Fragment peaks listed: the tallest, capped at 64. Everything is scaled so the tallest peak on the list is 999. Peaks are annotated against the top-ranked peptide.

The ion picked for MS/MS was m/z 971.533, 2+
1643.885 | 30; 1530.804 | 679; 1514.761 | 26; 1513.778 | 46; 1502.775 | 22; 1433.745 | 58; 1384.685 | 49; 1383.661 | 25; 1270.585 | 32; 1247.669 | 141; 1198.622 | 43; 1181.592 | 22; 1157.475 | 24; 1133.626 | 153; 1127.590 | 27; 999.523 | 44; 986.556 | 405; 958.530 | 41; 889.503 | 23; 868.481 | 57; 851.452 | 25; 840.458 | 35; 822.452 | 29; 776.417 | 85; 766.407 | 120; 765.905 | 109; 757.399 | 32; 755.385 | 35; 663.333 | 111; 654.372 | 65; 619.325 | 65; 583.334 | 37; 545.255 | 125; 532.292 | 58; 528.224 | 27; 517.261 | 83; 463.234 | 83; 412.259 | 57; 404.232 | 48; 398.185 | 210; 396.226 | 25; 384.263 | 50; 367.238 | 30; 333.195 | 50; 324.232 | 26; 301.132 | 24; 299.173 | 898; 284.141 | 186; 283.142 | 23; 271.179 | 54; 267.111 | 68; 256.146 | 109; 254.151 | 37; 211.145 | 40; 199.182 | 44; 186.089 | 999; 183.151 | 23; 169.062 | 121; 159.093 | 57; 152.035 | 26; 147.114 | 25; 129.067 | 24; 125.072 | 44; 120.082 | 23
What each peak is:
* 147.11 = y1 +K
* 333.20 = y2 +W
* 404.23 = y3 +A
* 532.29 = y4 +Q
* 663.33 = y5 +M
* 776.42 = y6 +L
* 889.50 = y7 +L
* 986.56 = y8 +P
* 1133.63 = y9 +F
* 1247.67 = y10 +N
* 1433.75 = y11 +W
* 1530.80 = y12 +P
* 765.91 = y12(2+)
* 1643.89 = y13 +I
* 822.45 = y13(2+)
* 186.09 = b2 +GQ
* 299.17 = b3 +I
* 412.26 = b4 +I
* 1513.78 = y12-17
* 757.40 = y12-17(2+)
* 169.06 = b2-17
* 271.18 = a3
* 384.26 = a4
* 183.15 = int. IP-28
* 211.15 = int. IP
* 256.15 = int. PW-28
* 284.14 = int. PW
* 301.13 = int. WN
* 324.23 = int. IIP
* 398.19 = int. PWN
* 545.26 = int. PWNF
* 583.33 = int. PLLMQ
* 654.37 = int. PLLMQA
* 120.08 = F immonium
* 159.09 = W immonium
* 766.41 = y12(2+) 13C
Call: GQIIPWNFPLLMQAWK 99%
Mods: none | Bonds covered: 14 of 15 | Measured neutral mass: 1941.051 Da

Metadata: The biological material was derived from Homo sapiens. Which fragmentation method? HCD.